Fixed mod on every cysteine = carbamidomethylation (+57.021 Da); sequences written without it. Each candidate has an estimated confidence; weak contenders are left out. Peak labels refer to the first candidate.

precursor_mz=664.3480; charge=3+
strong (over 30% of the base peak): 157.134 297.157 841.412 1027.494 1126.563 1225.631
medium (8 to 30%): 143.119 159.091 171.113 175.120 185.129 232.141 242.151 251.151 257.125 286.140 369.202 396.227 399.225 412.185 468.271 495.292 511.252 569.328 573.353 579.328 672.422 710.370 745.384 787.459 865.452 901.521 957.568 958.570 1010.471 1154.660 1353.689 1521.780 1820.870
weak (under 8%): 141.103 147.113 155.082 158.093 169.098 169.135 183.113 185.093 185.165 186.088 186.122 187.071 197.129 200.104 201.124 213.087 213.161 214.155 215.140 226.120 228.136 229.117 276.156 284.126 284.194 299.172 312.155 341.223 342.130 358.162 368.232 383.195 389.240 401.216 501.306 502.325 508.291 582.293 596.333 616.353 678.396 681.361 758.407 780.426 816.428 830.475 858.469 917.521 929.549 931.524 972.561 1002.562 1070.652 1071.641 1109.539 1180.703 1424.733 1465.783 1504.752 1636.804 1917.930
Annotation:
1027.494	y8
1126.563	y9
157.134	a2
1225.631	y10
297.157	int(PAQ)
841.412	y7
185.129	b2
242.151	b3
710.370	y6
1521.780	y13
396.227	int(PAQV)
232.141	y2
369.202	y3
175.120	y1
412.185	int(DPAQ)
143.119	int(LG-CO)
1353.689	y11
159.091	W immonium
171.113	int(LG)
286.140	int(GLD)
495.292	int(PAQVV)
1010.471	y8-NH3
399.225	int(LGLD)
468.271	y4
200.104	int(AQ)
169.098	int(PA)
299.172	int(AQV)
596.333	y5
284.126	int(DPA)
158.093	y1-NH3
1424.733	y12
228.136	int(QV)
214.155	a3
1109.539	y9-NH3
213.087	int(DP)
1504.752	y13-NH3
141.103	int(PA-CO)
185.093	int(DP-CO)
1636.804	y14
383.195	int(GLDP)
Best match: ALGLDPAQVVWMNQVHGR (high, 99%)
Error: +0.7 ppm; Bond coverage: 16 of 17; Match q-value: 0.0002; From protein: Purine nucleoside phosphorylase (yfiH, A0ABY3Z9S5); Position in protein: 58-75

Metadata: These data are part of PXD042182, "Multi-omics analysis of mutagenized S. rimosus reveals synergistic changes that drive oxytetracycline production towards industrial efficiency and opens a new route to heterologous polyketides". The sample was prepared from Streptomyces rimosus subsp. rimosus. Conditions of this sample: material: cells. Proteins were proteolysed with trypsin. Run on Q Exactive HF. Fragment peaks have been charge-reduced to 1+ wherever their charge could be determined.